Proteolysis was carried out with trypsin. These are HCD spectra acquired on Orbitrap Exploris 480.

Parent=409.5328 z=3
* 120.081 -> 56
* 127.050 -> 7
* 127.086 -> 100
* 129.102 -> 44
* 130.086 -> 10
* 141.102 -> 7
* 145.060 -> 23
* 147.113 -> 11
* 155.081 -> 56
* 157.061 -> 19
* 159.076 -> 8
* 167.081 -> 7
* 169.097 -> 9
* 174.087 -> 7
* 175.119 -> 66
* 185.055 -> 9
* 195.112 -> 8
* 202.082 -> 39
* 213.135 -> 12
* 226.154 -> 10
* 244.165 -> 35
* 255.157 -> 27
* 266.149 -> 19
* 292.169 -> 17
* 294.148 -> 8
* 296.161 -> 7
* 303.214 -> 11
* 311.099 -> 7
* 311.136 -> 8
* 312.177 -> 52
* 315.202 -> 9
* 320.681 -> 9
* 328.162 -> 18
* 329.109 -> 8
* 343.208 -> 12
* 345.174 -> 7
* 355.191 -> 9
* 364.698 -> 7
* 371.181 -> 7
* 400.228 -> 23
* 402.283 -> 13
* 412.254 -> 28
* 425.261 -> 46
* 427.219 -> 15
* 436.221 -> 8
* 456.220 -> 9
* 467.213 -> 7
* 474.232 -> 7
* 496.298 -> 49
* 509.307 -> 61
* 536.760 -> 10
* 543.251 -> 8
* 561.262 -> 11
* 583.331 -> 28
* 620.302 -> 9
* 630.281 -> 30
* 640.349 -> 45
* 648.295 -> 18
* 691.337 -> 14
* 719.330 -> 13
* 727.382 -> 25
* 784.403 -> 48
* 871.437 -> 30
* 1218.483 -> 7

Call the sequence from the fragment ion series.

Precursor m/z = 409.5328, charge = 3+, neutral mass = 1225.577 Da.

y series, C-terminal residue first, counted from water plus a proton (19.018):
y1 175.119: +156.101 = R
y2 312.177: +137.058 = H
y3 425.261: +113.084 = L/I
y4 496.298: +71.037 = A
y5 583.331: +87.033 = S
y6 640.349: +57.018 = G
y7 727.382: +87.033 = S
y8 784.403: +57.021 = G
y9 871.437: +87.034 = S
MH+ exceeds the last y ion by 355.15, corresponding to residues not identified by this step

Together the steps give [355.15]SGSGSALHR, with each open stretch written as its mass. Any L could be I.

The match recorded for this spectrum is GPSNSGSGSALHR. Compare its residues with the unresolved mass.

GPSN weighs 355.149, for the gap of 355.15.
Total: 1225.580 Da calculated, 1225.577 Da from the precursor.

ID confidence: 0.99
Annotated peaks:
175.119,y_1
312.177,y_2
425.261,y_3
213.135,y_3^2
496.298,y_4
583.331,y_5
292.169,y_5^2
640.349,y_6
320.681,y_6^2
727.382,y_7
784.403,y_8
871.437,y_9
436.221,y_9^2
536.760,y_11^2
155.081,b_2
355.191,y_7-H2O^2
427.219,y_9-H2O^2
127.086,a_2
127.050,int SG-H2O
145.060,int SG
159.076,int SA
174.087,int SN-CO
202.082,int SN
Likely also present: RESTSSAPPAPK (3+), giving y_1 147.113, y_2 244.165, y_3 315.202, y_4 412.254, b_4 474.232, y_5 509.307, b_5 561.262, b_6 648.295, b_7 719.330